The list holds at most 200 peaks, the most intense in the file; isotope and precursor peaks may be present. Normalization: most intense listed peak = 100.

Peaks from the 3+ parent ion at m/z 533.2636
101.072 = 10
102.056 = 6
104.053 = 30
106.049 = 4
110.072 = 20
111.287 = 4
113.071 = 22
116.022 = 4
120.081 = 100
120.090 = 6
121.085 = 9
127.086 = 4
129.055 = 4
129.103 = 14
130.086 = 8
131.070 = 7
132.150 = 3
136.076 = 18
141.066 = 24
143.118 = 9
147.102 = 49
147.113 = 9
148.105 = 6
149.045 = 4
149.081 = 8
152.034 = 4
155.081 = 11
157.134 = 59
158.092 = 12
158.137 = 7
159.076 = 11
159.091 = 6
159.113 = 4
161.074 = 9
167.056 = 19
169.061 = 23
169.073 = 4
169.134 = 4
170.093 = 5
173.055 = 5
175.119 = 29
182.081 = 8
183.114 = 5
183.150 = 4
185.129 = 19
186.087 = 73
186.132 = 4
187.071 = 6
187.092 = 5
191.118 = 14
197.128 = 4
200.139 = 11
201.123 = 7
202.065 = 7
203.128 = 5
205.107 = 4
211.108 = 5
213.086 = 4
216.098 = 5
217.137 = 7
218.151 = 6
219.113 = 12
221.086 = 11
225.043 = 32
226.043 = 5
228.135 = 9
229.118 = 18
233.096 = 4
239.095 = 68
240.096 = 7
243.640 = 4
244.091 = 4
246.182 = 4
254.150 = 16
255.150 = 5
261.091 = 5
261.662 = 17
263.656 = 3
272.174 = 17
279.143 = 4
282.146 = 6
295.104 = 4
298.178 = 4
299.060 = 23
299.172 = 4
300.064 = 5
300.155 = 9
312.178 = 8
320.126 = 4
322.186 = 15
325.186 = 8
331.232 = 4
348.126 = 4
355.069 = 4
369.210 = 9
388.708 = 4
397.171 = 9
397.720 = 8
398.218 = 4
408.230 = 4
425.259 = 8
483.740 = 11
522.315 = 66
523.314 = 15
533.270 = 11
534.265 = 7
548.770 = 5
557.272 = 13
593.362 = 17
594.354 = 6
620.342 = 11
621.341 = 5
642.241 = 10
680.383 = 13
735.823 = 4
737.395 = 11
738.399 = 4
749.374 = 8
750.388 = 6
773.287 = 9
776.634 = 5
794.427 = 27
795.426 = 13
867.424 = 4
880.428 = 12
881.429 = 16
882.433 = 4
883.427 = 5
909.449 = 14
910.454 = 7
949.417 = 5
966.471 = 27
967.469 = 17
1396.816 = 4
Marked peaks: 175.119 -> y1+, 312.178 -> y2+, 425.259 -> y3+, 522.315 -> y4+, 261.662 -> y4++, 593.362 -> y5+, 680.383 -> y6+, 737.395 -> y7+, 369.210 -> y7++, 794.427 -> y8+, 397.720 -> y8++, 909.449 -> y9+, 966.471 -> y10+, 483.740 -> y10++, 557.272 -> y11++, 186.087 -> b2+, 299.172 -> b3+, 408.230 -> y3-NH3+, 388.708 -> y8-H2O++, 548.770 -> y11-NH3++, 169.061 -> b2-NH3+, 282.146 -> b3-NH3+, 397.171 -> b4-NH3+, 158.092 -> a2+, 216.098 -> int GSA, 300.155 -> int LDA, 320.126 -> int FGD, 110.072 -> imm(H), 120.081 -> imm(F), 121.085 -> imm(F) M+1, 187.092 -> b2+ M+1, 398.218 -> y8++ M+1, 523.314 -> y4+ M+1, 738.399 -> y7+ M+1, 795.426 -> y8+ M+1, 910.454 -> y9+ M+1, 967.469 -> y10+ M+1
Call: ANLDAFGDGGSAPLHR
Estimated probability: 99%
PTMs: none
Error: +2.8 ppm
Bond coverage: 13 of 15
Taxon: Chlamydomonas reinhardtii
Observed mass: 1596.769 Da
Order not fixed by the main ion series: A1-N2, D4-A5

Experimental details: The sample was obtained from Chlamydomonas reinhardtii. Cilia isolated by pH shock deciliation and sucrose gradient; RIPA lysis, acetone precipitation, reduction/alkylation, trypsin digestion in SDC; nano-LC C18 (EASY-nLC1200) on Q Exactive HF-X, DDA top 20 HCD; label-free quantification. Recorded for this sample: strain: 21gr (CC-1690, mt+); genotype: wild type; material: cilia. Cleavage enzyme: trypsin. Fragmentation: HCD.